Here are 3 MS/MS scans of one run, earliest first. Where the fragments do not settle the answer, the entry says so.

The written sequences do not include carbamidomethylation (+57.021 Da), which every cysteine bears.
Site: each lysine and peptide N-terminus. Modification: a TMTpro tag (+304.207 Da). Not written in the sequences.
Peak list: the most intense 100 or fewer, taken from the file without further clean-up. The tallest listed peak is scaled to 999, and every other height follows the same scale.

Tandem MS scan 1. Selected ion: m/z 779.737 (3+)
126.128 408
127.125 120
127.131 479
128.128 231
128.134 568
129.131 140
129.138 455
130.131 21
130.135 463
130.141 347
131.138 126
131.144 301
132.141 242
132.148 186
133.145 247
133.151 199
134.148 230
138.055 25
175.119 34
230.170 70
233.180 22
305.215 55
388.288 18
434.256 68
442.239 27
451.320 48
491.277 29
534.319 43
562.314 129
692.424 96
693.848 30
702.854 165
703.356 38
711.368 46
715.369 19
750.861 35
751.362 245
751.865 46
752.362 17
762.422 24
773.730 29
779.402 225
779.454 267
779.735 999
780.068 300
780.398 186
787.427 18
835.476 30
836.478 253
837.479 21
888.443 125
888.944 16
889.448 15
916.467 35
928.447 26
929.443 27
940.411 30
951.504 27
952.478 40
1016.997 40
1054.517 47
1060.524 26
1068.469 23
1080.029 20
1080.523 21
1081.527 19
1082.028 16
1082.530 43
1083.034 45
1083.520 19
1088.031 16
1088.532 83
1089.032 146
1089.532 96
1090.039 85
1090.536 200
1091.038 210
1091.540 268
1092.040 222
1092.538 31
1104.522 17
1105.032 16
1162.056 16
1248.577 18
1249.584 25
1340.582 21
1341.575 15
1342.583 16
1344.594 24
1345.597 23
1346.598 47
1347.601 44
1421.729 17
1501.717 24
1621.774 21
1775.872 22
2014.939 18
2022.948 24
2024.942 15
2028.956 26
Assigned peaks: 451.320 y1 +K | 692.424 y4 +P[Oxidation]GA | 836.478 y6 +GS | 951.504 y7 +D | 1421.729 y12 | 711.368 y12++ | 1775.872 y16 | 888.443 y16++ | 952.478 y18++ +GA | 434.256 b1 +E | 491.277 b2 +G | 562.314 b3 +A | 787.427 b6 +PGA | 916.467 b7 +E | 1060.524 b9 +GS | 693.848 b12++ +P[Oxidation]GR | 1501.717 b13 +D | 751.362 b13++ | 702.854 y12-NH3++ | 534.319 a3 | 773.730 prec-H2O+++ | 779.735 prec+++ | 305.215 tag ion | 126.128 reporter ion | 127.125 reporter ion | 127.131 reporter ion | 128.128 reporter ion | 128.134 reporter ion | 129.131 reporter ion | 129.138 reporter ion | 130.131 reporter ion | 130.135 reporter ion | 130.141 reporter ion | 131.138 reporter ion | 131.144 reporter ion | 132.141 reporter ion | 132.148 reporter ion | 133.145 reporter ion | 133.151 reporter ion | 134.148 reporter ion | 703.356 y12-NH3++ isotope | 751.865 b13++ isotope | 752.362 b13++ 2nd isotope | 780.068 prec+++ isotope | 780.398 prec+++ 2nd isotope | 837.479 y6 isotope | 888.944 y16++ isotope | 889.448 y16++ 2nd isotope
Candidate sequences:
1. EGAPGAEGSP[Oxidation]GRDGSP[Oxidation]GAK	70%

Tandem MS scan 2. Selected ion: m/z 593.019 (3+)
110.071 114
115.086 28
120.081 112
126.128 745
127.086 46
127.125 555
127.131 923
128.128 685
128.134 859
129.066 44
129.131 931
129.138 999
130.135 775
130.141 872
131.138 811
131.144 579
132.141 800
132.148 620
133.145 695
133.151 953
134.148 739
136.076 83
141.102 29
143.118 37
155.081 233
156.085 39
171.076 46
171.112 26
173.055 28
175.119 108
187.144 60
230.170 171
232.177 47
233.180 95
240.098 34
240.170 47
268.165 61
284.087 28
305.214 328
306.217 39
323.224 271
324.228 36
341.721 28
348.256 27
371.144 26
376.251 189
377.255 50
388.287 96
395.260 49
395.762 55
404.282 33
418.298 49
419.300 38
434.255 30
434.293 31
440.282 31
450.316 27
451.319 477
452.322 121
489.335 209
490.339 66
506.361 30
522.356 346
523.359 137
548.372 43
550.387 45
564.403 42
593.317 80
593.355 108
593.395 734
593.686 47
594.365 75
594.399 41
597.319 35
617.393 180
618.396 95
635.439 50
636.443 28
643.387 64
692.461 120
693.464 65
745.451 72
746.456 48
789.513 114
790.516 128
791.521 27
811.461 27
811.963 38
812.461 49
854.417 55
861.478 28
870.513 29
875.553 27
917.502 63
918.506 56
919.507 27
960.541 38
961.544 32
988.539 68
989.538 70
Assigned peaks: 451.319 y1 +K | 522.356 y2 +A | 635.439 y3 +I | 692.461 y4 +G | 789.513 y5 +P | 395.260 y5++ | 376.251 b1 +A | 489.335 b2 +L | 617.393 b3 +Q | 745.451 b4 +Q | 917.502 b6 +N[Deamidated]G | 988.539 b7 +A | 434.293 y1-NH3 | 348.256 a1 | 960.541 a7 | 268.165 internal PGI | 305.214 tag ion | 126.128 reporter ion | 127.125 reporter ion | 127.131 reporter ion | 128.128 reporter ion | 128.134 reporter ion | 129.131 reporter ion | 129.138 reporter ion | 130.135 reporter ion | 130.141 reporter ion | 131.138 reporter ion | 131.144 reporter ion | 132.141 reporter ion | 132.148 reporter ion | 133.145 reporter ion | 133.151 reporter ion | 134.148 reporter ion | 306.217 tag ion isotope | 377.255 b1 isotope | 452.322 y1 isotope | 490.339 b2 isotope | 523.359 y2 isotope | 618.396 b3 isotope | 636.443 y3 isotope | 693.464 y4 isotope | 746.456 b4 isotope | 918.506 b6 isotope | 919.507 b6 2nd isotope | 961.544 a7 isotope | 989.538 b7 isotope
Candidate sequences:
1. ALQQN[Deamidated]GAPGIAK	99%
Elemental formula: C66[13C]14H135N17[15N]4O23; Calculated mass: 1776.0391 Da; Cleavages seen: 10 of 11; Organism: Homo sapiens

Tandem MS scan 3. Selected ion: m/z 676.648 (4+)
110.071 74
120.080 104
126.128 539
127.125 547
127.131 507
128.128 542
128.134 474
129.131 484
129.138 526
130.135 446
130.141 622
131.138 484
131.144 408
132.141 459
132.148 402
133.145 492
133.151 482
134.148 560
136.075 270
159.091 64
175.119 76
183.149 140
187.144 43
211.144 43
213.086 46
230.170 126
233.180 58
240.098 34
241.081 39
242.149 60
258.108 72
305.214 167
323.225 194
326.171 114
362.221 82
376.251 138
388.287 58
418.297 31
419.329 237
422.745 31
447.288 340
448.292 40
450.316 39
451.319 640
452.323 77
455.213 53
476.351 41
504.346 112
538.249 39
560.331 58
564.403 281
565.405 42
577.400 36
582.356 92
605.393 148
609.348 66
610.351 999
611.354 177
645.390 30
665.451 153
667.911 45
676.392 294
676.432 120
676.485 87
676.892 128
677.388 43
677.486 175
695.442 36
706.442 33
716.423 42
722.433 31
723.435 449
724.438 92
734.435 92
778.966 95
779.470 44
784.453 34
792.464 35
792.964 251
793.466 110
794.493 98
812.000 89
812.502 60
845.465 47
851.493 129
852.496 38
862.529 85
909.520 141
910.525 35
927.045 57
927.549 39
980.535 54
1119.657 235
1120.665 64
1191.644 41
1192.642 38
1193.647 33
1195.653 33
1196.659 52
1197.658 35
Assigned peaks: no assignments
Candidate sequences: no peptide assigned

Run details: The sample analysed here came from Homo sapiens. Digestion was done with trypsin. Instrument and fragmentation method: Orbitrap Exploris 480, HCD.